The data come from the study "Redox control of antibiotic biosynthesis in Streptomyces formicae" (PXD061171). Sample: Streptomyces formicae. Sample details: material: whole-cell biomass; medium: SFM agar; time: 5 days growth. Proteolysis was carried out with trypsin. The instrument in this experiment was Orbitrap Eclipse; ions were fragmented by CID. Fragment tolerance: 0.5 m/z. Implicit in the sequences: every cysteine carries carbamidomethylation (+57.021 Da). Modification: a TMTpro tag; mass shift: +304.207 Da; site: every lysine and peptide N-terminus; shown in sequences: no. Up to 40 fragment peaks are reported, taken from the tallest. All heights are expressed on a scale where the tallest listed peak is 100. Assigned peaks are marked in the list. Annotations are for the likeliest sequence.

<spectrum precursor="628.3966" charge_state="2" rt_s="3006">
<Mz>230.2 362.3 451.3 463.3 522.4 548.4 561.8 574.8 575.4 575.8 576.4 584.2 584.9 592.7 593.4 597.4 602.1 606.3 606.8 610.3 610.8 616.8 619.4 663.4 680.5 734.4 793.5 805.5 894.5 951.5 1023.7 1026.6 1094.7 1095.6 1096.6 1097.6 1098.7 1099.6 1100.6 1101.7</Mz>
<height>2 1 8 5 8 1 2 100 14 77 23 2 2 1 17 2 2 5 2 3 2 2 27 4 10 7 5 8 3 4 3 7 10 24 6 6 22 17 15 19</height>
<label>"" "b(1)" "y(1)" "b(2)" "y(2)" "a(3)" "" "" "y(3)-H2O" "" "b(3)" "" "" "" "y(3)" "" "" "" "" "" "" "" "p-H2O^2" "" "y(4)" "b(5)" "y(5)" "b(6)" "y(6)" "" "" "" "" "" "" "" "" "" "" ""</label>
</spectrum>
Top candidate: GTLSAAK - 0.99
Calculated monoisotopic mass: 1254.7793 Da
Error: -0.5 ppm
Cleavages seen: 6 of 6
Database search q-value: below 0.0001
Source protein: Neutral metalloproteinase (KY5_0630c, A0A291Q2C1)
Taxon: Streptomyces formicae
Measured neutral mass: 1254.779 Da
Order taken from the database: none